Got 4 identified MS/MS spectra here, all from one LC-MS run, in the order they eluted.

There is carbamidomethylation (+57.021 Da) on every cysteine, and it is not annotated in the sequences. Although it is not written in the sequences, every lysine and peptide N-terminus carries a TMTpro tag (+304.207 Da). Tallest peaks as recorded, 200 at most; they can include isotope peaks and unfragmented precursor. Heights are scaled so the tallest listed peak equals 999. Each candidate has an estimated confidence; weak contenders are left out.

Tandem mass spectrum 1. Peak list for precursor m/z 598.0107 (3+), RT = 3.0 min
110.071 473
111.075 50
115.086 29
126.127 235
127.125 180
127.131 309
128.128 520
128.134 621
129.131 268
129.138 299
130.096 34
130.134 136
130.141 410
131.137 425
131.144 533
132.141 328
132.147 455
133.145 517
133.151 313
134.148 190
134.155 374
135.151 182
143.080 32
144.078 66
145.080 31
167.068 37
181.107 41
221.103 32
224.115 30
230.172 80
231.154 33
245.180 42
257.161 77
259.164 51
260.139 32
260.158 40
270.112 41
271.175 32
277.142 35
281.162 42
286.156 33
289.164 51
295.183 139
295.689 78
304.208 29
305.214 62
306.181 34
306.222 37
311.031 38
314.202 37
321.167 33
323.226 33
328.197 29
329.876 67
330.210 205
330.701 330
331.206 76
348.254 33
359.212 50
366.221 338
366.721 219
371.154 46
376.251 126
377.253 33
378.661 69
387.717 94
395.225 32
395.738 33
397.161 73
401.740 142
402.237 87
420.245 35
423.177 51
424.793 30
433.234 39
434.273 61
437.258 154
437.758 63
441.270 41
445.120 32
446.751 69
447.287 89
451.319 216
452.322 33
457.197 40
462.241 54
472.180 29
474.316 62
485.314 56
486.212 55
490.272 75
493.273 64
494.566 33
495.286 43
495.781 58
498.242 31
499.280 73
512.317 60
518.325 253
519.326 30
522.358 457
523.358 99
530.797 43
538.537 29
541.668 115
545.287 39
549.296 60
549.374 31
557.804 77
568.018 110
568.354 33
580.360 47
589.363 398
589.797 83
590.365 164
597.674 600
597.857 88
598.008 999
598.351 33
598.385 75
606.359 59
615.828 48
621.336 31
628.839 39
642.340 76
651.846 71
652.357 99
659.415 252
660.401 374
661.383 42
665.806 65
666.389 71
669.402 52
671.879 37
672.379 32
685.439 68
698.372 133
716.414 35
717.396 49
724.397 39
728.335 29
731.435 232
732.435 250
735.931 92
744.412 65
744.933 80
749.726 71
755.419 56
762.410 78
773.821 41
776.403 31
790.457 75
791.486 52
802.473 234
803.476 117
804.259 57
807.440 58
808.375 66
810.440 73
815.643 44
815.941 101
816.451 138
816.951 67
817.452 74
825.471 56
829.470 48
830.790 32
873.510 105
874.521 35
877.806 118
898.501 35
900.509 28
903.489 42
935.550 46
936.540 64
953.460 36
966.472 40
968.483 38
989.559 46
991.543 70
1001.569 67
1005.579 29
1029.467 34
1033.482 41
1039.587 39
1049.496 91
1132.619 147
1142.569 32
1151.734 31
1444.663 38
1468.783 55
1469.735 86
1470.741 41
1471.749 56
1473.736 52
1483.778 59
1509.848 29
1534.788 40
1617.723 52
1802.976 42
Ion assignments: 451.32 y1 +K, 522.36 y2 +A, 659.42 y3 +H, 330.21 y3^2, 790.46 y4 +M, 989.56 y6 +AQ, 495.29 y6^2, 530.80 y7^2 +A, 376.25 b1 +A, 447.29 b2 +A, 518.33 b3 +A, 589.36 b4 +A, 660.40 b5 +A, 731.44 b6 +A, 802.47 b7 +A, 873.51 b8 +A, 1001.57 b9 +Q, 1132.62 b10 +M, 557.80 y8-NH3^2, 628.84 y10-NH3^2, 348.25 a1, 597.67 precursor^3, 110.07 immonium H, 305.21 tag ion, 126.13 tag reporter, 127.13 tag reporter, 127.13 tag reporter, 128.13 tag reporter, 128.13 tag reporter, 129.13 tag reporter, 129.14 tag reporter, 130.13 tag reporter, 130.14 tag reporter, 131.14 tag reporter, 131.14 tag reporter, 132.14 tag reporter, 132.15 tag reporter, 133.15 tag reporter, 133.15 tag reporter, 134.15 tag reporter, 134.16 tag reporter, 135.15 tag reporter, 111.08 immonium H iso1, 377.25 b1 iso1, 452.32 y1 iso1, 519.33 b3 iso1, 523.36 y2 iso1, 590.37 b4 iso1, 598.01 precursor^3 iso1, 732.44 b6 iso1, 803.48 b7 iso1, 874.52 b8 iso1
Likeliest peptide: AAAAAAAAQMHAK via the M+1 peak (99%)
Monoisotopic mass: 1790.0118 Da | Source protein: Microtubule cross-linking factor 3 (MTCL3, Q5TF21) | Position in protein: 269-281 | Protein's organism: Homo sapiens | Precursor neutral mass: 1791.010 Da (M+1 peak)

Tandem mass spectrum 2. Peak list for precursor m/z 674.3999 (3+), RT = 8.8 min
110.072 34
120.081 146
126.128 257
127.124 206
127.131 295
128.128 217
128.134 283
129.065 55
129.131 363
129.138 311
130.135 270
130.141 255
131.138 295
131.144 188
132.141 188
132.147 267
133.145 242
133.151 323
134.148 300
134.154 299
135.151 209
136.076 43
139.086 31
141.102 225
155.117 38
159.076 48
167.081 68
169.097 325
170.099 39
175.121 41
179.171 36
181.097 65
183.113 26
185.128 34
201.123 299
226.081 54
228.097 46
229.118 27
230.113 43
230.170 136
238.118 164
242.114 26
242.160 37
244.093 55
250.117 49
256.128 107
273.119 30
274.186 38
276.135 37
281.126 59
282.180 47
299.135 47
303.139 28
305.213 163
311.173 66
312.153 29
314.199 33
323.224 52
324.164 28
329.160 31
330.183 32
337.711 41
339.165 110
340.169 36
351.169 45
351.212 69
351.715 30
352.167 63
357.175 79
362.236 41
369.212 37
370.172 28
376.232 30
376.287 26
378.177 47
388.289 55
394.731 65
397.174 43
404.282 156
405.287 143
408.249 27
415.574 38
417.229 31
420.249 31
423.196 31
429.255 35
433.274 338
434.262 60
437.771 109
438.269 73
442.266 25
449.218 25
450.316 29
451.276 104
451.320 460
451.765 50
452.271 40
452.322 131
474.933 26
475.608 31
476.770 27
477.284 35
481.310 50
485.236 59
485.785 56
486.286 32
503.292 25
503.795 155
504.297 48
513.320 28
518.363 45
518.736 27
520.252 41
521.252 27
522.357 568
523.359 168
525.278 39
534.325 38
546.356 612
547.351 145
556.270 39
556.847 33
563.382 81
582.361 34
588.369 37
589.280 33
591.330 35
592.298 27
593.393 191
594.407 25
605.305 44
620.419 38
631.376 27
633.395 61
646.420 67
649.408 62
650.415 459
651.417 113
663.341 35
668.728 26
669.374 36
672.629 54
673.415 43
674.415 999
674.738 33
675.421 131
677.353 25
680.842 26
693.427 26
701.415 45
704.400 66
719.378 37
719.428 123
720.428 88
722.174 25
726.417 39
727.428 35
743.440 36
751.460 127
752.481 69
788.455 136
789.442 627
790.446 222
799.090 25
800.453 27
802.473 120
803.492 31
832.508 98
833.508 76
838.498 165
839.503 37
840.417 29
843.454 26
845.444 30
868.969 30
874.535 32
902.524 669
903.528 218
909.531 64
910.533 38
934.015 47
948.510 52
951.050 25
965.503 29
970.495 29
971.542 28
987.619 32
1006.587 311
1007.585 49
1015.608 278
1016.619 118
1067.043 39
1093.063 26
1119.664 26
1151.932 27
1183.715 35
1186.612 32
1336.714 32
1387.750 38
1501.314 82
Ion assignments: 451.32 y1 +K, 522.36 y2 +A, 593.39 y3 +A, 650.42 y4 +G, 751.46 y5 +T, 376.23 y5^2, 838.50 y6 +S, 909.53 y7 +A, 1006.59 y8 +P, 503.80 y8^2, 1119.66 y9 +I, 362.24 b1 +G, 433.27 b2 +A, 546.36 b3 +L, 789.44 b5 +QN[+0.9840], 902.52 b6 +I, 1015.61 b7 +I, 633.40 y4-NH3, 518.36 a3, 874.54 a6, 987.62 a7, 668.73 precursor-NH3^3, 129.07 internal-GA, 141.10 internal-PA-CO, 159.08 internal-AS, 169.10 internal-PA, 185.13 internal-AL, 201.12 internal-N[+0.9840]I-CO, 229.12 internal-N[+0.9840]I, 230.11 internal-TGA, 238.12 internal-PAS-H2O, 244.09 internal-QN[+0.9840], 256.13 internal-PAS, 282.18 internal-IPA, 357.18 internal-LQN[+0.9840], 369.21 internal-IPAS, 485.24 internal-PASTGA, 305.21 tag ion, 126.13 tag reporter, 127.12 tag reporter, 127.13 tag reporter, 128.13 tag reporter, 128.13 tag reporter, 129.13 tag reporter, 129.14 tag reporter, 130.14 tag reporter, 130.14 tag reporter, 131.14 tag reporter, 131.14 tag reporter, 132.14 tag reporter, 132.15 tag reporter, 133.15 tag reporter, 133.15 tag reporter, 134.15 tag reporter, 134.15 tag reporter, 135.15 tag reporter, 170.10 internal-PA iso1, 452.32 y1 iso1, 504.30 y8^2 iso1, 523.36 y2 iso1, 651.42 y4 iso1, 790.45 b5 iso1, 839.50 y6 iso1, 903.53 b6 iso1, 910.53 y7 iso1, 1007.59 y8 iso1, 1016.62 b7 iso1
Likeliest peptide: GALQN[+0.9840]IIPASTGAAK (95%)
Monoisotopic mass: 2020.1814 Da | Mass error: -1.7 ppm | Source protein: Glyceraldehyde-3-phosphate dehydrogenase (GAPDH, P04406) | Position in protein: 201-215 | Protein's organism: Homo sapiens | Precursor neutral mass: 2020.178 Da

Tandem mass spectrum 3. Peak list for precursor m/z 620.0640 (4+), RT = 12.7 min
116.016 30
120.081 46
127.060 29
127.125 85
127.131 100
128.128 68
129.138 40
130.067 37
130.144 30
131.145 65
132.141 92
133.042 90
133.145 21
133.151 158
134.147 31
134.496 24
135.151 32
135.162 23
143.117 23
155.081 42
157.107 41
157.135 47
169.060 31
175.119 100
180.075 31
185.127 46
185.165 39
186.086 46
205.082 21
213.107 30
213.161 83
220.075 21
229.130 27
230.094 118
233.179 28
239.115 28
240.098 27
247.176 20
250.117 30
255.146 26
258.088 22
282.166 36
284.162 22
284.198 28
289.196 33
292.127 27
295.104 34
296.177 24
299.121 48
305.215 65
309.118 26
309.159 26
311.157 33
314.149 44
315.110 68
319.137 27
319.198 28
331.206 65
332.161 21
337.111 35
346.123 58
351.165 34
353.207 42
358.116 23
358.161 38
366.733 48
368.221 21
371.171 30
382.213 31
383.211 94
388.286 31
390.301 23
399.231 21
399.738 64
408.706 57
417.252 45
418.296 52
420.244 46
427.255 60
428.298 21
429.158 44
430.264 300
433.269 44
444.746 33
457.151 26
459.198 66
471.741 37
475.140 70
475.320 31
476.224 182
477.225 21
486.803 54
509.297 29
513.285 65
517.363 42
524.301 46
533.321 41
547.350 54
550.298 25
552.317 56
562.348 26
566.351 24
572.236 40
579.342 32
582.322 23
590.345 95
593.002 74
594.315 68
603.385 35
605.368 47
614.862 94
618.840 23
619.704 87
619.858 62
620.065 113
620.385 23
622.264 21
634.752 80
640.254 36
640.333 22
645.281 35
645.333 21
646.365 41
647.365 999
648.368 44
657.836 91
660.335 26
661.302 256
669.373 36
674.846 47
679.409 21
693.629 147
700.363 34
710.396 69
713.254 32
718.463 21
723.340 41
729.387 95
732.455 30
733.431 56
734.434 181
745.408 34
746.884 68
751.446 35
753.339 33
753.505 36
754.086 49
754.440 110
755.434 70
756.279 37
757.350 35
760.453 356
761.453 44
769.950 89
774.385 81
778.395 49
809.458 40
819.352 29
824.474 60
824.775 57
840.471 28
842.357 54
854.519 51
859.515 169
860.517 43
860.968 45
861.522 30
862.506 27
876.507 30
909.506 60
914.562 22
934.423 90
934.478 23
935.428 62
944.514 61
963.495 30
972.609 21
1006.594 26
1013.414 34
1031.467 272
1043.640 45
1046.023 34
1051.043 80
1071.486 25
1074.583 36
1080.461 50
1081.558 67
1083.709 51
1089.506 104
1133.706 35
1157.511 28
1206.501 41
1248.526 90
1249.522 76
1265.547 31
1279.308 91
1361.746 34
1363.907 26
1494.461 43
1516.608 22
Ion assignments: 175.12 y1 +R, 476.22 y3 +WD, 661.30 y5 +GQ, 774.39 y6 +I, 934.42 y7 +C, 1031.47 y8 +P, 1248.53 y10 +CG, 420.24 b1 +D, 533.32 b2 +L, 590.35 b3 +G, 647.37 b4 +G, 760.45 b5 +I, 859.52 b6 +V, 972.61 b7 +L, 1043.64 b8 +A, 157.11 y1-H2O, 459.20 y3-NH3, 757.35 y6-NH3, 1071.49 y9-NH3, 562.35 a3, 732.46 a5, 284.20 internal-VLA, 315.11 internal-CGP, 371.17 internal-PCI, 475.14 internal-CGPC, 133.04 immonium C(cam), 305.22 tag ion, 127.13 tag reporter, 127.13 tag reporter, 128.13 tag reporter, 129.14 tag reporter, 130.14 tag reporter, 131.15 tag reporter, 132.14 tag reporter, 133.15 tag reporter, 133.15 tag reporter, 134.15 tag reporter, 135.15 tag reporter, 135.16 tag reporter, 477.23 y3 iso1, 648.37 b4 iso1, 761.45 b5 iso1, 860.52 b6 iso1, 861.52 b6 iso2, 935.43 y7 iso1, 1249.52 y10 iso1
Likeliest peptide: DLGGIVLANACGPCIGQWDR via the M+1 peak (99%)
Monoisotopic mass: 2475.2323 Da | Source protein: Aconitate hydratase, mitochondrial (ACO2, Q99798) | Position in protein: 438-457 | Protein's organism: Homo sapiens | Precursor neutral mass: 2476.227 Da (M+1 peak)

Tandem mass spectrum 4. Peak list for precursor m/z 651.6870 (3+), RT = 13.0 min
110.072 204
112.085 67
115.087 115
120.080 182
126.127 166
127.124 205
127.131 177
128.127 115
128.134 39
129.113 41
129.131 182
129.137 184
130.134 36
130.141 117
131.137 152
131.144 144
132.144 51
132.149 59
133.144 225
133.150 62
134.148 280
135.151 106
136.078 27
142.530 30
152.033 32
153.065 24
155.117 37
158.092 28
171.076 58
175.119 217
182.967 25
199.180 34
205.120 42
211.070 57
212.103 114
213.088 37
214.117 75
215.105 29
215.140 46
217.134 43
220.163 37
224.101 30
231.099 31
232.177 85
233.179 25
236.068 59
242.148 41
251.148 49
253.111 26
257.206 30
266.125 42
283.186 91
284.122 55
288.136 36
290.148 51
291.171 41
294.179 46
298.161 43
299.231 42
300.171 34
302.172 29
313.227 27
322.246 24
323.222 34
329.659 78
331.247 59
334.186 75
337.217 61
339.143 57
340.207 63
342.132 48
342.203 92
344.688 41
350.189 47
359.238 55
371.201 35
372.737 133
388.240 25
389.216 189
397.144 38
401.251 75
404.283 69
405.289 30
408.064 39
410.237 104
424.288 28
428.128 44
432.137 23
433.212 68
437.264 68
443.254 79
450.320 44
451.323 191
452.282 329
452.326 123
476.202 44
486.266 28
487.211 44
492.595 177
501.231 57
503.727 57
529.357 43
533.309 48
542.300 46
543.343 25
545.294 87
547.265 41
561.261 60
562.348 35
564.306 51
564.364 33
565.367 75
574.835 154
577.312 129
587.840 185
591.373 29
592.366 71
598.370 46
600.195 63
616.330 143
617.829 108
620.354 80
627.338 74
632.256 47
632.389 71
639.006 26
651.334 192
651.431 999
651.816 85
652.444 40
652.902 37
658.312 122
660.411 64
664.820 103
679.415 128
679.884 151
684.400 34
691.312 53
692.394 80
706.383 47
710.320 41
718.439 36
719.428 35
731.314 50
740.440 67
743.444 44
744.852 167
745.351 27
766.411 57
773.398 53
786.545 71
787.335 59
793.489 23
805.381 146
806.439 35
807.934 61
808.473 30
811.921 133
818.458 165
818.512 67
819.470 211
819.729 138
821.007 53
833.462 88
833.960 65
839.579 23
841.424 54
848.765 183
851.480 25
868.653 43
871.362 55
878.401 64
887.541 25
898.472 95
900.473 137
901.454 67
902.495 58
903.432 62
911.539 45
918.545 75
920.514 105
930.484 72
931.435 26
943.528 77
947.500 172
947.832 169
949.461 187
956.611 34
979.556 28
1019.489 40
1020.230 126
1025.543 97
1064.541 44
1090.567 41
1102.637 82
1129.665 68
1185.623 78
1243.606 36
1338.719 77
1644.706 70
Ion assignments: 175.12 y1 +R, 290.15 y2 +D, 389.22 y3 +V, 561.26 y5 +GD, 658.31 y6 +P, 329.66 y6^2, 805.38 y7 +F, 452.28 b1 +F, 565.37 b2 +L, 574.84 b8^2, 158.09 y1-NH3, 371.20 y3-H2O, 487.21 y4-NH3, 501.23 y10-NH3^2, 819.47 b4-NH3, 410.24 b4-NH3^2, 918.55 b5-NH3, 424.29 a1, 214.12 internal-AAA, 242.15 internal-VAA, 112.09 immonium R-NH3, 120.08 immonium F, 129.11 immonium R, 126.13 tag reporter, 127.12 tag reporter, 127.13 tag reporter, 128.13 tag reporter, 128.13 tag reporter, 129.13 tag reporter, 129.14 tag reporter, 130.13 tag reporter, 130.14 tag reporter, 131.14 tag reporter, 131.14 tag reporter, 132.14 tag reporter, 132.15 tag reporter, 133.14 tag reporter, 133.15 tag reporter, 134.15 tag reporter, 135.15 tag reporter
Likeliest peptide: FLN[+0.9840]RVAAAFPGDVDR (90%)
Monoisotopic mass: 1952.0441 Da | Mass error: -2.5 ppm | Precursor neutral mass: 1952.039 Da

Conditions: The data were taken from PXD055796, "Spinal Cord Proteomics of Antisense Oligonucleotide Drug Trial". The sample was sourced from Homo sapiens. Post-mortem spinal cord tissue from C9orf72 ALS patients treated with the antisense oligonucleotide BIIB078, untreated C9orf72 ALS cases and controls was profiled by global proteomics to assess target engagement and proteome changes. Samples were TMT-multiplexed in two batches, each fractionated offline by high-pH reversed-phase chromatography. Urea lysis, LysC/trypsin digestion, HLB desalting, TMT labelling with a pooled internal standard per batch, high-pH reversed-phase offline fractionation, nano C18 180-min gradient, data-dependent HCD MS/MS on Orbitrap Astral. Digested with trypsin. Recorded with HCD fragmentation (instrument: Orbitrap Astral).